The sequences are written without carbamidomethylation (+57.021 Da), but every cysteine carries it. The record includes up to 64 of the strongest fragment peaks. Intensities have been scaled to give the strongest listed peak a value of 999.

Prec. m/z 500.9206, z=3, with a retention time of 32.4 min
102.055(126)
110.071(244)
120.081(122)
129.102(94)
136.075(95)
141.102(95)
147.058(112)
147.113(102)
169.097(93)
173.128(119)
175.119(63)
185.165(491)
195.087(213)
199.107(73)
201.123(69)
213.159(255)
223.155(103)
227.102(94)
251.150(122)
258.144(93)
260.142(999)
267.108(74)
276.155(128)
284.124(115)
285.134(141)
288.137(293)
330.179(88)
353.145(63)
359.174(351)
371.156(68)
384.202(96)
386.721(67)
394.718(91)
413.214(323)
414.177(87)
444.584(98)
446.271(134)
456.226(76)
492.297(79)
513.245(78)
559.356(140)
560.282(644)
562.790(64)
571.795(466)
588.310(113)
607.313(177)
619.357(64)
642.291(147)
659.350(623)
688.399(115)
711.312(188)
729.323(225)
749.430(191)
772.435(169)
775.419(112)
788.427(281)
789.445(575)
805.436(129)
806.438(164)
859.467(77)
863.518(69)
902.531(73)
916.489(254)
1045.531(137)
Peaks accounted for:
a_2 260.14
y_4 560.28
y_5 659.35
LV-CO internal 185.17
y_10++ 571.80
b_3 359.17
y_3 413.21
b_2 288.14
LV internal 213.16
y_8 916.49
immonium H 110.07
b_7 729.32
b_7-H2O 711.31
y_11++ 607.31
y_6 772.44
b_6 642.29
FH internal 285.13
y_9 1045.53
y_2 276.16
immonium E 102.06
immonium F 120.08
SL-CO internal 173.13
PEG internal 284.12
a_1 147.06
y_1 147.11
VFH internal 384.20
AP-CO internal 141.10
PE internal 227.10
y_1-H2O 129.10
y_2-H2O 258.14
AP internal 169.10
y_5++ 330.18
FHE internal 414.18
VFHE internal 513.25
y_7 859.47
b_4 456.23
HE internal 267.11
PE-CO internal 199.11
SL internal 201.12
PEGS internal 371.16
y_6++ 386.72
y_10-H2O++ 562.79
Best match: [Carbamyl]-MIAPEGSLVFHEK (99%)
Mods: carbamylation on the N-terminus
Molecular formula: C67H105N17O20S
Precursor error: -2.8 ppm
Bond coverage: 11 of 12
Source protein: Phosphatidylinositol transfer protein beta isoform (PITPNB, P48739)
Precursor neutral mass: 1499.740 Da

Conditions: Material from Homo sapiens was analysed. The sample: clinical group: histologically normal; time: fetal; material: brain; extract: SDS-PAGE gel protein fractionation; method: gel fractionation, LTQ Orbitrap Velos; fraction: 20. Cleavage enzyme: trypsin. Tandem mass spectra were obtained by HCD.